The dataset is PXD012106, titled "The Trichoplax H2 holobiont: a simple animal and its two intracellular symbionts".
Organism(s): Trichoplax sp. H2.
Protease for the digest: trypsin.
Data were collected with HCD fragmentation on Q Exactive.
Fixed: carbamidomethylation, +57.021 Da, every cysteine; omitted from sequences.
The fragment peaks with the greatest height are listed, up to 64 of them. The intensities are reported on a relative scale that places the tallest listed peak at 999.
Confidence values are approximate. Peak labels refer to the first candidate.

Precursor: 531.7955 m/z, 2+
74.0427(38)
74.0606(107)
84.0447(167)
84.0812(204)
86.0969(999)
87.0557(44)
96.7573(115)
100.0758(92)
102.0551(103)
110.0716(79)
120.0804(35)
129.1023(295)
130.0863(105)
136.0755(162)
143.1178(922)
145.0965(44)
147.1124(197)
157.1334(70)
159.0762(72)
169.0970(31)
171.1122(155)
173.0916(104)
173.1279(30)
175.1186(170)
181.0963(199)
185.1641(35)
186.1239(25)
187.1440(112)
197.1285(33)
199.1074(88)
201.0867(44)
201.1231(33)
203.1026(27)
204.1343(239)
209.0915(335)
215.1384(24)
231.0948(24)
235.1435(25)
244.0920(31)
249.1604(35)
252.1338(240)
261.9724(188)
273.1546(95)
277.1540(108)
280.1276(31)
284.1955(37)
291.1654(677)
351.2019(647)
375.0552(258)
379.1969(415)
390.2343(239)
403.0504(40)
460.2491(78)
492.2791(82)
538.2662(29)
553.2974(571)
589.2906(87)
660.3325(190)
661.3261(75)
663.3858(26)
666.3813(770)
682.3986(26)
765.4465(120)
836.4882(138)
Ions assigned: {"86.0969": "immonium L/I", "143.1178": "internal AV-CO", "666.3813": "y6", "291.1654": "y3", "553.2974": "y5", "379.1969": "b4-H2O", "209.0915": "b2-H2O", "129.1023": "y1-H2O", "390.2343": "y4", "204.1343": "y2", "84.0812": "immonium K-NH3", "147.1124": "y1", "84.0447": "immonium E-H2O", "136.0755": "immonium Y", "171.1122": "internal AV", "836.4882": "y8", "765.4465": "y7", "277.1540": "y5++", "130.0863": "y1-NH3", "102.0551": "a1", "273.1546": "y3-H2O", "199.1074": "a2", "492.2791": "b5-H2O", "284.1955": "internal AVL", "169.0970": "internal PA", "280.1276": "b3-H2O", "186.1239": "y2-H2O"}
Candidates:
1. EPAVLYVSGK - 99%
Modifications: none | Elemental formula: C49H79N11O15 | Error: +0.7 ppm | Explained intensity: 68% | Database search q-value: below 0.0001 | Protein: Uncharacterized protein (TRIADDRAFT_63461, B3RIV0) | Order not shown by the fragments: E1-P2